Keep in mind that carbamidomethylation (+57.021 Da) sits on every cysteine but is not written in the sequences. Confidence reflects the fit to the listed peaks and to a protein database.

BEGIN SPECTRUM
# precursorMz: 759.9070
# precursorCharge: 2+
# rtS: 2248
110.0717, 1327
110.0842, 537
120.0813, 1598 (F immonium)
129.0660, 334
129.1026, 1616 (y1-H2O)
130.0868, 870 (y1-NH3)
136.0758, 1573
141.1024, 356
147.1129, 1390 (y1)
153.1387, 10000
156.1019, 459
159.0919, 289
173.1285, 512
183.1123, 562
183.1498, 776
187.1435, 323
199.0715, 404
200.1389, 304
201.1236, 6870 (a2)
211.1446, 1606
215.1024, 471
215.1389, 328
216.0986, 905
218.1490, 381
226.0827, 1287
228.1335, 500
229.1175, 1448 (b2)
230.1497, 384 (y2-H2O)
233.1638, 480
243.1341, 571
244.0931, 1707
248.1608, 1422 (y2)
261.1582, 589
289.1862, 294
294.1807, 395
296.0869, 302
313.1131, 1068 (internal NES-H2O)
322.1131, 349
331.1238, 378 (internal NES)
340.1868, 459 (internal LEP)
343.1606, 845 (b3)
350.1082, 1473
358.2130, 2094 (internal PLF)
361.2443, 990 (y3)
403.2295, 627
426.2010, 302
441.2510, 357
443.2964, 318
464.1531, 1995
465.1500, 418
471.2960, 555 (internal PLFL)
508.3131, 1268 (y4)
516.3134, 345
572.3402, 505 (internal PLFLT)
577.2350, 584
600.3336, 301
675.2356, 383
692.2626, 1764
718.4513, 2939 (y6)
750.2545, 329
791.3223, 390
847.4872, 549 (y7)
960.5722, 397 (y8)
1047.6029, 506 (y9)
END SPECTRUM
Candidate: DINESLEPLFLTK
Certainty: 0.99
Could also be: none close
Modified residues: none | Mass error: +1.1 ppm | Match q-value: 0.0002 | Source protein: CCR4-NOT transcription complex subunit 1, putative (PF3D7_1103800, Q8IIW4) | Species: Plasmodium falciparum | Measured neutral mass: 1517.799 Da | Stretches of unproven order: D1-I2, P8-L9

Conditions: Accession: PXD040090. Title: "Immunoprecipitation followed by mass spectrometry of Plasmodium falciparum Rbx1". Sample origin: Plasmodium falciparum 3D7. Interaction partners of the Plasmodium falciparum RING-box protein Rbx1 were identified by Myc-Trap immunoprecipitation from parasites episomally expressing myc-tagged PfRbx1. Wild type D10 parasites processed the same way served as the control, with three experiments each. Sample conditions: genotype: episomal PfRbx1-myc expression; treatment: Myc-Trap immunoprecipitation; extract: anti-Myc immunoprecipitate eluate. Digest: trypsin. Setup: Q Exactive HF, HCD.